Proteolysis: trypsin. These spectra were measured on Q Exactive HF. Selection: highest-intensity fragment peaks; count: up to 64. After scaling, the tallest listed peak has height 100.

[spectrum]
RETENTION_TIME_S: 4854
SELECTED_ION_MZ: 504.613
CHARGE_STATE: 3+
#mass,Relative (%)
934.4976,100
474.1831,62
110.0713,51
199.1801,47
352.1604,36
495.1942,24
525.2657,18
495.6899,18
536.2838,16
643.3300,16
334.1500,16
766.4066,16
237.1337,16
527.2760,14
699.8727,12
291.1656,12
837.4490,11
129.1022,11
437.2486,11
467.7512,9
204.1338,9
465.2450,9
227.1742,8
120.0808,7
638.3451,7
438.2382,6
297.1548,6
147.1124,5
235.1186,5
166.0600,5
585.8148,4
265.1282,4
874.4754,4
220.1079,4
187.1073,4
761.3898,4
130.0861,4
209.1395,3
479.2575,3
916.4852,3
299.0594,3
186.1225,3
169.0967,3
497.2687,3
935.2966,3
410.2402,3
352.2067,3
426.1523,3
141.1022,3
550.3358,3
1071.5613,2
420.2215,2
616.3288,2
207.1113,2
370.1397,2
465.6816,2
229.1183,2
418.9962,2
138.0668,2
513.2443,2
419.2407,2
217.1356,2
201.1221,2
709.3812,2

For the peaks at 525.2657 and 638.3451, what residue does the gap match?
A residue mass of 113.0841, that of leucine or isoleucine (L/I), matches the observed gap of 113.0794.

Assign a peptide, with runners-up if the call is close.
LLDVHPAGAISFSGK
Posterior probability: 99%

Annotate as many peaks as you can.
Imm-H	110.07
Imm-F	120.08
y1-H2O	129.10
y1-NH3	130.09
internal-PA-CO	141.10
y1	147.11
internal-PA	169.10
y2-H2O	186.12
y2-NH3	187.11
a2	199.18
internal-IS	201.12
y2	204.13
internal-VH-CO	209.14
b2	227.17
internal-LD	229.12
internal-HP	235.12
internal-VH	237.13
y3	291.17
internal-PAGA	297.15
internal-DVH	352.16
internal-PAGAI	410.24
y4-H2O	420.22
y4	438.24
internal-LDVH	465.25
y10²⁺	467.75
internal-PAGAIS	497.27
y5	525.27
y11-H2O²⁺	527.28
y11²⁺	536.28
y12²⁺	585.81
y6	638.35
y13²⁺	643.33
y14²⁺	699.87
y7	709.38
y8	766.41
y9	837.45
b9	874.48
y10-H2O	916.49
y10	934.50
y11	1071.56

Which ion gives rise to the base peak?
The annotation at m/z 934.4976 is y10, which stands for the last 10 residues (PAGAISFSGK), charge 1+.

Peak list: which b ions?
b2 and b9.